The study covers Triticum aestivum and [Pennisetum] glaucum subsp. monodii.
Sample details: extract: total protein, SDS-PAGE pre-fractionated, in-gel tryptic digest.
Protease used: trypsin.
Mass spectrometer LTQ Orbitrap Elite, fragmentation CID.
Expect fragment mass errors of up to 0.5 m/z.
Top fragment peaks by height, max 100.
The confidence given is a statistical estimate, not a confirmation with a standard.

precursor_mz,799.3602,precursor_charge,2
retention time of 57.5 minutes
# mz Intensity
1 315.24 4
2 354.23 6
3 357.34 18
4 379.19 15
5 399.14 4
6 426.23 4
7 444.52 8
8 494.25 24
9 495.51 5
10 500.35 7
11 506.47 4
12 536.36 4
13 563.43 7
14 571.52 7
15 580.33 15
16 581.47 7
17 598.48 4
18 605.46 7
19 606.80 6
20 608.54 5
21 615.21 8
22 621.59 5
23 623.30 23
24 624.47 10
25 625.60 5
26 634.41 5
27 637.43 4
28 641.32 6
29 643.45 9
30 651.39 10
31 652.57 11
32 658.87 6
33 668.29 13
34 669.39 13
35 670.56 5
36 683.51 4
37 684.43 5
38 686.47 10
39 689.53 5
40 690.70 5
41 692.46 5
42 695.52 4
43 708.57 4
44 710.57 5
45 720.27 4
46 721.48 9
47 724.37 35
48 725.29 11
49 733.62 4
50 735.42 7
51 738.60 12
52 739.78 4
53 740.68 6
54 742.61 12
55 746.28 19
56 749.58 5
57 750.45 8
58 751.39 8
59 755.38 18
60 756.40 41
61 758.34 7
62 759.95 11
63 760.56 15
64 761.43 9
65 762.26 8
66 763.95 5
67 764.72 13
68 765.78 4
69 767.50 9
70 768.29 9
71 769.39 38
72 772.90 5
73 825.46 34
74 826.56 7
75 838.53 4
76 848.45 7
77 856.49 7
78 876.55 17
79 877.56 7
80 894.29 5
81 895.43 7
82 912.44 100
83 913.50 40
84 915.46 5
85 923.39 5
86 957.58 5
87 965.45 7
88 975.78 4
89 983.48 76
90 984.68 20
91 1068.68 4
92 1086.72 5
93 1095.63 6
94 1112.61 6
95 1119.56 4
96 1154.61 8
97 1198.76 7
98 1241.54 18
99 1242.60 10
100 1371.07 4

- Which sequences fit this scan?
  NLESK(carb)ASTTEDM(ox)GR
P(correct): 0.90

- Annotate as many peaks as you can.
  - 357.34: b3
- 379.19: y3
- 426.23: b4-H2O
- 494.25: y4
- 598.48: b5-NH3
- 623.30: y5
- 624.47: y5 M+1
- 668.29: b6-H2O
- 669.39: b6-NH3
- 670.56: b6-NH3 M+1
- 686.47: b6
- 724.37: y6
- 725.29: y6 M+1
- 742.61: y13²⁺
- 755.38: b7-H2O
- 756.40: b7-NH3
- 825.46: y7
- 826.56: y7 M+1
- 856.49: b8-H2O
- 895.43: y8-NH3
- 912.44: y8
- 913.50: y8 M+1
- 957.58: b9-H2O
- 965.45: y9-H2O
- 983.48: y9
- 1154.61: y10
- 1241.54: y11
- 1242.60: y11 M+1

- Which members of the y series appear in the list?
  y3, y4, y5, y6, y7, y8, y9, y10, y11 and y13.

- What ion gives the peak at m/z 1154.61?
  m/z 1154.61 represents y10, namely the last 10 residues (KASTTEDMGR), charge 1+.